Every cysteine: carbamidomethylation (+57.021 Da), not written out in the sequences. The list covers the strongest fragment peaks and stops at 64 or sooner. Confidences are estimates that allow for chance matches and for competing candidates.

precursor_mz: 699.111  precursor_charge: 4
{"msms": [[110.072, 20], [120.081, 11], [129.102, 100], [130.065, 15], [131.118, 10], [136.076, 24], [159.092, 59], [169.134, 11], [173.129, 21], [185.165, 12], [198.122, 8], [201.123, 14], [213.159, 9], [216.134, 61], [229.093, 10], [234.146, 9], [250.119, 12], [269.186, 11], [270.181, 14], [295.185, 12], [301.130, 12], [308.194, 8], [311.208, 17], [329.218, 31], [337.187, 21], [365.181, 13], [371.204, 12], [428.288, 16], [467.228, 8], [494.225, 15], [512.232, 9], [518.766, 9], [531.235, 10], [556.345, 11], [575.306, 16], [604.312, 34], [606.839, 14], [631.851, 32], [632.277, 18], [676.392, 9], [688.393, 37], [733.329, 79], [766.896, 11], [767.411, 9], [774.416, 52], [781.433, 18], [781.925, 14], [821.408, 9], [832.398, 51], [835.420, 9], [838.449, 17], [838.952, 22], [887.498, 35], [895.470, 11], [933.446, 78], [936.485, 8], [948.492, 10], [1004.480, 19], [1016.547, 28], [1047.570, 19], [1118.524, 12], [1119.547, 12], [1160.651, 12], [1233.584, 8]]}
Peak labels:
234.146	y2+
371.204	y3+
531.235	y4+
632.277	y5+
733.329	y6+
832.398	y7+
933.446	y8+
467.228	y8++
1004.480	y9+
1118.524	y10+
1119.547	y19++
216.134	b2+
329.218	b3+
428.288	b4+
556.345	b6+
518.766	b10++
575.306	b11++
631.851	b12++
688.393	b13++
781.433	b14++
838.449	b15++
895.470	b16++
129.102	y1-H2O+
198.122	b2-H2O+
311.208	b3-H2O+
767.411	b8-NH3+
173.129	int TV-CO
185.165	int IV-CO
201.123	int TV
213.159	int IV
229.093	int NN
270.181	int IVG
301.130	int WN
110.072	immonium H
159.092	immonium W
838.952	b15++ isotope
Best match: SKIVGAPMHDLLLWNNATVTTCHSK, 99%
PTMs: only the fixed ones; Elemental formula: C122H197N35O36S2; Calculated monoisotopic mass: 2792.4102 Da; Protein match: C-1-tetrahydrofolate synthase, cytoplasmic (MTHFD1, P11586); Protein positions: 174-198; Protein's organism: Homo sapiens; Neutral mass: 2792.415 Da

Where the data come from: Derived from Homo sapiens. Recorded for this sample: extract: whole proteome; method: triplex SILAC (light/medium/heavy), basic reversed-phase fractionation, Q Exactive; silac mix: light DMSO, medium lenalidomide 1 uM, heavy lenalidomide 10 uM; fraction: 02. Proteins were digested with trypsin. Fragmentation was carried out by HCD.